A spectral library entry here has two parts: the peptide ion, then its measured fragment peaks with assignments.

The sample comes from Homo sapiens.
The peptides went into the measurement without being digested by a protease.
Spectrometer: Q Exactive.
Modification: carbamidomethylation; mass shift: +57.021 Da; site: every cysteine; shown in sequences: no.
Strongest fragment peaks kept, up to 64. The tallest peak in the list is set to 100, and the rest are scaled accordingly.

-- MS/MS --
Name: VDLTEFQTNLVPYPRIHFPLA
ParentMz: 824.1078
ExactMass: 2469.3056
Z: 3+
Peak m/z,abundance (%),Annotation
101.071,4,immonium Q
110.071,3,immonium H
120.081,23,immonium F
129.103,8,
130.065,2,
136.076,5,immonium Y
155.070,2,
159.091,2,
169.098,2,
183.149,6,internal-PL-CO
187.107,4,a2
187.144,1,internal-LT-CO
197.129,4,internal-VP
201.123,4,
207.113,3,
211.144,7,internal-PL
215.103,16,b2
215.139,5,internal-LT
228.134,2,internal-NL
231.098,5,internal-TE
235.107,1,
250.645,2,
276.134,5,internal-FQ
285.133,1,internal-HF
300.192,17,y3
312.155,3,internal-DLT-H2O
328.186,8,b3
330.165,2,internal-DLT
378.166,1,internal-TEF
387.164,2,
411.223,6,b4-H2O
429.236,2,b4
440.209,1,
447.261,4,y4
454.322,2,
457.240,2,internal-QTNL
471.351,2,
540.263,2,b5-H2O
558.273,2,b5
581.392,2,
604.307,2,
606.339,1,
622.853,2,
667.355,2,
733.349,2,
760.449,1,
764.419,2,internal-PYPRIH
765.566,1,
806.573,8,
807.554,5,
819.458,2,y14²⁺
844.937,2,
883.487,3,y15²⁺
911.496,2,
912.480,3,
950.554,6,y8
1012.533,2,b17²⁺
1022.511,4,
1072.046,2,
1072.563,5,
1156.531,2,
1193.637,3,y10-NH3
1210.668,100,y10
1309.721,6,y11
Confidence in the match: almost certain, 99%